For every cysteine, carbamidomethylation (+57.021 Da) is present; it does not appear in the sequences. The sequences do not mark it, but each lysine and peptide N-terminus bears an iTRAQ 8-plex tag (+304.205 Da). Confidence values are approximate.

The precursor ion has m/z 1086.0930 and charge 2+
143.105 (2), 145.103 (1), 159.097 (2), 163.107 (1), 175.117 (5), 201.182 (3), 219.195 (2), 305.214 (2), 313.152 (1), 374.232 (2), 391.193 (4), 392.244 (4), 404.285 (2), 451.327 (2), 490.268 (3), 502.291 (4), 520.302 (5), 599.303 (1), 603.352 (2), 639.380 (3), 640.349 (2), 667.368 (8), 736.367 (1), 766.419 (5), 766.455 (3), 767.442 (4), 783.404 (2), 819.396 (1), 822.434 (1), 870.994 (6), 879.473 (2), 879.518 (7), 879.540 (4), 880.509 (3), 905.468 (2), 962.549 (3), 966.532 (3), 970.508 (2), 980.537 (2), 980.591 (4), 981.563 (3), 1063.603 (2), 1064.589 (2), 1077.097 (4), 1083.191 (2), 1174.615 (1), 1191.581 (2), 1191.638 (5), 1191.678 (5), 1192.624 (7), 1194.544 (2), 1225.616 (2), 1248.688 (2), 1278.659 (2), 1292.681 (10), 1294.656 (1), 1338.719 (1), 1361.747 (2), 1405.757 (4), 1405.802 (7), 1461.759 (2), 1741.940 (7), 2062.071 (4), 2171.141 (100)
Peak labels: y1 (175.12); y3 (391.19); y4 (490.27); y5 (603.35); y7 (879.47); y8 (966.53); y10 (1191.64); y12 (1405.76); b1 (392.24); b2 (520.30); b3 (667.37); b4 (766.46); b5 (879.52); b6 (980.59); b9 (1292.68); y10-17 (1174.62); b2-18 (502.29); b6-18 (962.55); a3 (639.38); precursor-18^2 (1077.10); int(PQS) (313.15); whole tag (305.21); b5 M+1 (880.51); y10 M+1 (1192.62)
Peptide candidates:
#1 SQFVLTPQSYLIVSER (prob. 98%)
Monoisotopic mass: 2170.1941 Da
Error: -10.4 ppm
Share of listed intensity explained: 33%
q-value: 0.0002
Observed mass: 2170.171 Da

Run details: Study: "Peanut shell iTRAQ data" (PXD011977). Species sampled: Arachis hypogaea. Sample conditions: run type: fraction series; material: shell; extract: high-pH reversed-phase peptide fraction; itraq channels: mixed treatment conditions. The protein sample was treated with trypsin for digestion. Acquisition was done on TripleTOF 5600.